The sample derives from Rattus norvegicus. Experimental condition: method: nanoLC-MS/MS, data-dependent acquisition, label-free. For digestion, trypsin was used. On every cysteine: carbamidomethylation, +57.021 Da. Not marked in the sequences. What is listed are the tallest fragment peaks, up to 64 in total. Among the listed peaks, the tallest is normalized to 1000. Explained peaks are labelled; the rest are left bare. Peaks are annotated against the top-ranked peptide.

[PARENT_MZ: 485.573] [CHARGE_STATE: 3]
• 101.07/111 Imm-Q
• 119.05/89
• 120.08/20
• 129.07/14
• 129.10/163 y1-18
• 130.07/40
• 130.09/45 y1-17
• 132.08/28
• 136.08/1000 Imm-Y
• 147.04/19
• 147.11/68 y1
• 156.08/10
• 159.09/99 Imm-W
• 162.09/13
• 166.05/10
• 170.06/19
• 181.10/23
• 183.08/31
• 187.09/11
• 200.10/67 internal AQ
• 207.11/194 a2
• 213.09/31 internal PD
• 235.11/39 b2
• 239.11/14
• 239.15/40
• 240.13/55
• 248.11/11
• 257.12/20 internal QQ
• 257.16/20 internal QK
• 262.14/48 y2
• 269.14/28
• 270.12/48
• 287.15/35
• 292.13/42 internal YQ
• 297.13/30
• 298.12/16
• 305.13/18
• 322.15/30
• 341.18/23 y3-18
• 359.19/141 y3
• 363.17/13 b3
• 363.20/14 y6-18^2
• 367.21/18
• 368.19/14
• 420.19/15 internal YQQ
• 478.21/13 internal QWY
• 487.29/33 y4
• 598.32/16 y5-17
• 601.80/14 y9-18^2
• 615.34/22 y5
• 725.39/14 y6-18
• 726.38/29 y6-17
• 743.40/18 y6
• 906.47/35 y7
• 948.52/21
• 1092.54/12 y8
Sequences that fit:
  YAQWYQQKPDK | almost certain
Elemental formula: C68H95N17O19 | Cleavages seen: 9 of 10 | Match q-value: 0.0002 | Protein match: Ig-like domain-containing protein (A0ABK0M0X0) | Residues: 31-41 | Protein's organism: Rattus norvegicus | Measured neutral mass: 1453.697 Da | Order not shown by the fragments: Y1-A2